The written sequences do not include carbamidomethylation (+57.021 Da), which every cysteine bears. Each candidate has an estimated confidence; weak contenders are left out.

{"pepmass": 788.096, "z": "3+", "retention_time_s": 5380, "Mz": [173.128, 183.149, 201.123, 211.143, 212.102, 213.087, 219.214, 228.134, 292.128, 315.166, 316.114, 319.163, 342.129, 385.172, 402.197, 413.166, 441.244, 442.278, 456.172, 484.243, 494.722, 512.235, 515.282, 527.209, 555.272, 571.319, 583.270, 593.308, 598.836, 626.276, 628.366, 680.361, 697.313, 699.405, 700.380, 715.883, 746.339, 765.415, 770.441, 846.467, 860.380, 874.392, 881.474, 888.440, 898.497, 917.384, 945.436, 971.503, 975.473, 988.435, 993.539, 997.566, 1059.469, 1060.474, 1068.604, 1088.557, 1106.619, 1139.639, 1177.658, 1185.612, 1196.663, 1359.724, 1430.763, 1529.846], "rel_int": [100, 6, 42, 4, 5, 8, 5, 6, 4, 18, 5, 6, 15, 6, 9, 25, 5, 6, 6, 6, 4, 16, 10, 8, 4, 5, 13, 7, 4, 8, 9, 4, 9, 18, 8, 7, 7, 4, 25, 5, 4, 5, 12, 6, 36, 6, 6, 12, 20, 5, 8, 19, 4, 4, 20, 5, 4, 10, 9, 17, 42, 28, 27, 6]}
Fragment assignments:
m/z 442.278: y4
m/z 571.319: y5
m/z 888.440: y8
m/z 975.473: y9
m/z 1088.557: y10
m/z 1185.612: y11
m/z 593.308: y11^2+
m/z 846.467: b7
m/z 993.539: b8
m/z 1106.619: b9
m/z 1177.658: b10
Leading candidate: AKYEQLLFLAPLSTSEEPLGR
Chance of being right: 90%
Runners-up: none found
Formula: C108H172N26O33
Bond coverage: 9 of 20
From protein: Arf-GAP with GTPase, ANK repeat and PH domain-containing protein 2 (AGAP2, Q99490)
Residues: 1036-1056
Residues whose order the peaks leave open: A1-L7, T14-E16, P18-R21

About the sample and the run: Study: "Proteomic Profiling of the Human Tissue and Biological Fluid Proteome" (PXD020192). Species: Homo sapiens. Experimental condition: material: frontal cortex; clinical group: normal. Protease: trypsin. Setup: Q Exactive HF, HCD.